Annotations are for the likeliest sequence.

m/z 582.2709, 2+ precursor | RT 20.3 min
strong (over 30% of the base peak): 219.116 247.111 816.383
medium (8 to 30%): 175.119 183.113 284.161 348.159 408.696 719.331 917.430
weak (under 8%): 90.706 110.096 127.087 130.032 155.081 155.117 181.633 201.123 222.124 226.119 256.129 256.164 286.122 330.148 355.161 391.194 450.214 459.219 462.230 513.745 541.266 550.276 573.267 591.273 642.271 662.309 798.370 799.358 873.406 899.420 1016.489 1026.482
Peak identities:
y(1) +R 175.119
y(3) +TD 391.194
y(4) +A 462.230
y(5) +E 591.273
y(6) +A 662.309
y(7) +G 719.331
y(8) +P 816.383
y(8)++ 408.696
y(9) +T 917.430
y(9)++ 459.219
b(2) +M[+15.9949]V 247.111
b(3) +T 348.159
b(6) +PGA 573.267
y(8)-H2O 798.370
y(8)-NH3 799.358
y(9)-H2O 899.420
y(9)-H2O++ 450.214
b(2)-CH4SO 183.113
b(3)-CH4SO 284.161
b(3)-H2O 330.148
a(2) 219.116
prec-CH4SO++ 550.276
internal PG-CO 127.087
internal PG 155.081
internal VT 201.123
internal PGA 226.119
internal TPG 256.129
internal PGAE 355.161
Top hit: M[+15.9949]VTPGAEATDR
Estimated probability: 99%
PTMs: oxidation on M1
Elemental formula: C46H78N14O19S
Explained intensity: 90%
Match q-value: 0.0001
Specificity: one end was not made by the enzyme

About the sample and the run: Taxon: Arabidopsis thaliana. The sample: genotype: DCS1 overexpression (YFP tag); treatment: immunoprecipitation bait DCS1 (YFP tag). enzyme=trypsin. Fragmentation by HCD; spectra measured on Orbitrap Fusion.